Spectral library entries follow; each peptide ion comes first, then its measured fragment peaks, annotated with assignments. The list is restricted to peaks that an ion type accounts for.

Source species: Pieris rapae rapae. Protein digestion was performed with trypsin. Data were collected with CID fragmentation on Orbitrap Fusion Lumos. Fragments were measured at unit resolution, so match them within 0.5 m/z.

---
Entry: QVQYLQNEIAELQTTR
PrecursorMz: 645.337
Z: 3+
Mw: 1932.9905
ions:
  - [276.09, 35, "y2"]
  - [377.13, 56, "y3"]
  - [502.37, 58, "b8 2+"]
  - [505.16, 79, "y4"]
  - [506.19, 11, "y4 isotope"]
  - [558.79, 100, "b9 2+"]
  - [594.31, 68, "b10 2+"]
  - [615.20, 32, "b5-NH3"]
  - [618.43, 36, "y5"]
  - [658.91, 58, "b11 2+"]
  - [715.41, 89, "b12 2+"]
  - [747.32, 53, "y6"]
  - [748.34, 15, "y6 isotope"]
  - [801.32, 14, "y7-NH3"]
  - [818.30, 69, "y7"]
  - [819.25, 30, "y7 isotope"]
  - [830.08, 52, "b14 2+"]
  - [931.53, 19, "y8"]
Assignment confidence: 99%

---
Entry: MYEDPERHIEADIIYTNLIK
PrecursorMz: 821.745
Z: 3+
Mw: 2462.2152
ions:
  - [423.94, 6, "b3"]
  - [529.70, 11, "b8 2+"]
  - [538.95, 11, "b4"]
  - [588.30, 14, "y5"]
  - [589.16, 7, "y5 isotope"]
  - [650.65, 15, "b10 2+"]
  - [686.35, 28, "b11 2+"]
  - [723.93, 10, "y18 3+"]
  - [733.30, 17, "y6-H2O"]
  - [743.90, 100, "b12 2+"]
  - [751.39, 39, "y6"]
  - [752.33, 11, "y6 isotope"]
  - [765.11, 7, "b6"]
  - [791.25, 17, "b13-H2O 2+"]
  - [800.46, 52, "b13 2+"]
  - [850.03, 11, "y14 2+"]
  - [857.36, 31, "b14 2+"]
  - [864.43, 36, "y7"]
  - [865.48, 25, "y7 isotope"]
  - [938.44, 18, "b15 2+"]
  - [963.10, 76, "y16 2+"]
  - [977.44, 22, "y8"]
  - [978.38, 9, "y8 isotope"]
  - [1020.28, 15, "y17 2+"]
  - [1058.29, 6, "b8"]
  - [1085.13, 26, "y18 2+"]
  - [1092.46, 16, "y9"]
  - [1102.61, 15, "b18 2+"]
  - [1163.46, 13, "y10"]
  - [1166.56, 6, "y19 2+"]
  - [1171.44, 7, "b9"]
  - [1292.47, 18, "y11"]
  - [1293.55, 6, "y11 isotope"]
Assignment confidence: 99%

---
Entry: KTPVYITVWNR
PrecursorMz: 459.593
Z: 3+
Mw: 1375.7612
ions:
  - [351.75, 10, "b6 2+"]
  - [394.89, 10, "y6 2+"]
  - [402.22, 13, "b7 2+"]
  - [442.81, 100, "b8-H2O 2+"]
  - [475.10, 58, "y3"]
  - [476.11, 18, "y3 isotope"]
  - [675.29, 10, "y5"]
Assignment confidence: 90%

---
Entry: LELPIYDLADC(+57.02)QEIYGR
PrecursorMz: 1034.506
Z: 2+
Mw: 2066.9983
ions:
  - [395.19, 16, "y3"]
  - [396.16, 3, "y3 isotope"]
  - [508.25, 6, "y4"]
  - [566.33, 5, "b5"]
  - [567.29, 2, "b5 isotope"]
  - [637.28, 3, "y5"]
  - [729.34, 7, "b6"]
  - [730.35, 2, "b6 isotope"]
  - [748.29, 3, "y6-NH3"]
  - [765.31, 4, "y6"]
  - [766.43, 3, "y6 isotope"]
  - [844.36, 7, "b7"]
  - [857.04, 100, "y14 2+"]
  - [913.65, 51, "y15 2+"]
  - [925.38, 14, "y7"]
  - [926.36, 7, "y7 isotope"]
  - [957.46, 9, "b8"]
  - [958.29, 6, "b8 isotope"]
  - [1010.47, 5, "b9-H2O"]
  - [1040.29, 5, "y8"]
  - [1041.29, 4, "y8 isotope"]
  - [1111.37, 19, "y9"]
  - [1112.37, 16, "y9 isotope"]
  - [1143.58, 7, "b10"]
  - [1144.59, 5, "b10 isotope"]
  - [1224.47, 10, "y10"]
  - [1225.47, 9, "y10 isotope"]
  - [1303.47, 3, "b11"]
  - [1339.52, 19, "y11"]
  - [1340.53, 15, "y11 isotope"]
  - [1431.63, 5, "b12"]
  - [1502.56, 16, "y12"]
  - [1503.57, 17, "y12 isotope"]
  - [1560.60, 7, "b13"]
  - [1561.64, 4, "b13 isotope"]
  - [1615.67, 3, "y13"]
  - [1655.68, 2, "b14-H2O"]
  - [1673.68, 17, "b14"]
  - [1674.67, 11, "b14 isotope"]
  - [1712.76, 7, "y14"]
  - [1713.62, 9, "y14 isotope"]
  - [1836.85, 5, "b15"]
Assignment confidence: 99%

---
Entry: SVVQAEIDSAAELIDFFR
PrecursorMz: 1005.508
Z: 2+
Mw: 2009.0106
ions:
  - [469.16, 26, "y3"]
  - [584.15, 100, "y4"]
  - [585.03, 23, "y4 isotope"]
  - [697.26, 43, "y5"]
  - [698.22, 12, "y5 isotope"]
  - [810.34, 27, "y6"]
  - [863.07, 55, "y15 2+"]
  - [911.45, 11, "b9-H2O"]
  - [939.39, 34, "y7"]
  - [940.32, 12, "y7 isotope"]
  - [1071.50, 24, "b11"]
  - [1072.45, 11, "b11 isotope"]
  - [1200.49, 23, "b12"]
  - [1283.45, 43, "y11"]
  - [1284.57, 19, "y11 isotope"]
  - [1408.55, 15, "b14-H2O"]
Assignment confidence: 99%